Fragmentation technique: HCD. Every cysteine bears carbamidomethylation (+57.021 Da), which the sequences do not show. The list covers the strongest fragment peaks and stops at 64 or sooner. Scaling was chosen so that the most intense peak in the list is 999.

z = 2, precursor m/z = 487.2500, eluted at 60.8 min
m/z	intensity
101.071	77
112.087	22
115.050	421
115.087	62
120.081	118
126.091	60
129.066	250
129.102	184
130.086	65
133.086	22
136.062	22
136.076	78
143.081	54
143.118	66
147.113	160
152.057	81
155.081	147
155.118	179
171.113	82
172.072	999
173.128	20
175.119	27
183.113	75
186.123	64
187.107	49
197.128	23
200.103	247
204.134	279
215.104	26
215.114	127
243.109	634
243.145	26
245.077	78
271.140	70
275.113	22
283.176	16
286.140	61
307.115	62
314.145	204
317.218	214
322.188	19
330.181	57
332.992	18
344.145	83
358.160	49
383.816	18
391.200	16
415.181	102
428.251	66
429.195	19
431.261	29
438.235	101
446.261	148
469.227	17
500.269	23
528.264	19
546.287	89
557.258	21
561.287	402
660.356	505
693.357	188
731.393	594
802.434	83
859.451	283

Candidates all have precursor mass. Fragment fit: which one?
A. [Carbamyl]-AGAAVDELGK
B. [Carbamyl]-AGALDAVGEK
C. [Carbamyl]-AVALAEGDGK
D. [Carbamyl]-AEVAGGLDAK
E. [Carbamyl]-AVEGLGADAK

A
Matches (b and y ions) = 13 for A, 7 for B, 4 for C, 4 for D and 3 for E.

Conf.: high, 99%
What each peak is: 101.071 -> internal-GA-CO; 115.050 -> b1; 115.087 -> internal-AA-CO; 129.066 -> internal-GA; 129.102 -> y1-H2O; 130.086 -> y1-NH3; 143.081 -> internal-AA; 143.118 -> internal-AV-CO; 147.113 -> y1; 171.113 -> internal-AV; 172.072 -> b2; 186.123 -> y2-H2O; 187.107 -> y2-NH3; 200.103 -> internal-GAA; 204.134 -> y2; 215.104 -> internal-VD; 215.114 -> a3; 243.109 -> b3; 245.077 -> internal-DE; 286.140 -> internal-AVD; 314.145 -> b4; 317.218 -> y3; 344.145 -> internal-VDE; 358.160 -> internal-DEL; 415.181 -> internal-AVDE; 428.251 -> y4-H2O; 446.261 -> y4; 561.287 -> y5; 660.356 -> y6; 731.393 -> y7; 802.434 -> y8; 859.451 -> y9